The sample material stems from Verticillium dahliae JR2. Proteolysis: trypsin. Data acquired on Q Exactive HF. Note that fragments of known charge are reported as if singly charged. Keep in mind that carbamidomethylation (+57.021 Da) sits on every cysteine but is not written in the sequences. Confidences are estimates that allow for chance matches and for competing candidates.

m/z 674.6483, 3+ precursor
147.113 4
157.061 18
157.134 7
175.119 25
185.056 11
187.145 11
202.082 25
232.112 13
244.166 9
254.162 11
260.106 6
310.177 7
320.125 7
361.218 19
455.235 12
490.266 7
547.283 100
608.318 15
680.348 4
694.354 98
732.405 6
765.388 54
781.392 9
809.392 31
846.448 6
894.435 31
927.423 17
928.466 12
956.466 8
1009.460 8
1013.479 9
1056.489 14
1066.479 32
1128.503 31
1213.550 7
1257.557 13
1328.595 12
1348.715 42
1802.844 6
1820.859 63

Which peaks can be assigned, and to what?
175.119 y1 +R, 361.218 y3 +SV, 490.266 y4 +E, 547.283 y5 +G, 694.354 y6 +F, 765.388 y7 +A, 894.435 y8 +E, 1009.460 y9 +D, 1066.479 y10 +G, 1213.550 y11 +F, 1820.859 y16, 202.082 b2 +SN, 455.235 b4 +PR, 680.348 b6 +PQ, 809.392 b7 +E, 956.466 b8 +F, 1013.479 b9 +G, 1128.503 b10 +D, 1257.557 b11 +E, 1328.595 b12 +A, 1802.844 y16-H2O, 185.056 b2-NH3, 781.392 a7, 928.466 a8, 254.162 internal PR, 320.125 internal FGD, 608.318 internal PRPQE

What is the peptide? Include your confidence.
SNPRPQEFGDEAFGESVR 99%

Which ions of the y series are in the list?
y1, y3, y4, y5, y6, y7, y8, y9, y10, y11 and y16.

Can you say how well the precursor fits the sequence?
The calculated value is m/z 674.6486, and the resulting error is -0.4 ppm.

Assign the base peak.
Assignment for m/z 547.283: y5, i.e. the last 5 residues (GESVR), charge 1+.